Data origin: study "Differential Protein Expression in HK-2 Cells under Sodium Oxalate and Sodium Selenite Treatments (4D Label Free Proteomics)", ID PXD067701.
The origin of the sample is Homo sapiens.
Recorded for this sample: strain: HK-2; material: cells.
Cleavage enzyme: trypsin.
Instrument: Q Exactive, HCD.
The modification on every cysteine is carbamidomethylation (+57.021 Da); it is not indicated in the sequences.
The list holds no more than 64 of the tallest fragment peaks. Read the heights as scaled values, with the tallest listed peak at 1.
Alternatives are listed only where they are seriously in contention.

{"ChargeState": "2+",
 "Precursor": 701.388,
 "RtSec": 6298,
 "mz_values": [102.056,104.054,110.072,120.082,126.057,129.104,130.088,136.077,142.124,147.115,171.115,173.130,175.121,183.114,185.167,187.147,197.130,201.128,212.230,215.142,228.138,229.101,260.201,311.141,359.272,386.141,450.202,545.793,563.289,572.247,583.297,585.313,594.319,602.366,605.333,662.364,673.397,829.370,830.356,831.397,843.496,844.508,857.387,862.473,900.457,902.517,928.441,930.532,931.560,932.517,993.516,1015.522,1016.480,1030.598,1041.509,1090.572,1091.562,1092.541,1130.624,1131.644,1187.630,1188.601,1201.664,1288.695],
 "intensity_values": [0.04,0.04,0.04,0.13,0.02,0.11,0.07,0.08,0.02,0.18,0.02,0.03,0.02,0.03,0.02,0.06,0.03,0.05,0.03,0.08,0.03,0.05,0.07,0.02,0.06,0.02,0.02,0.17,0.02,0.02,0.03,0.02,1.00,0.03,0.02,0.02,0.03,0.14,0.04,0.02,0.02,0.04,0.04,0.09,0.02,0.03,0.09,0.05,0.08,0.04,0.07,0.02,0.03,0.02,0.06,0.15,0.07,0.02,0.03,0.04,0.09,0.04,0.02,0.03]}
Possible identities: {"LTPPMGTVMDVLK": 0.99}
PTMs: none
Explained intensity: 57%
Protein match: Transforming growth factor-beta-induced protein ig-h3 (TGFBI, Q15582)
Location: 498-510
Organism: Homo sapiens
Observed mass: 1400.761 Da
Residues whose order the peaks leave open: G6-V8, M9-D10
Fragment assignments: imm. M = 104.054; y1-H2O = 129.104; y1-NH3 = 130.088; y1 = 147.115; a2 = 187.147; b2-H2O = 197.130; b2 = 215.142; y2 = 260.201; y3 = 359.272; y10++ = 545.793; int. PPMGTV = 583.297; y11-H2O++ = 585.313; y11++ = 594.319; y5 = 605.333; y8 = 862.473; y9 = 993.516; y10 = 1090.572; y11 = 1187.630; y12 = 1288.695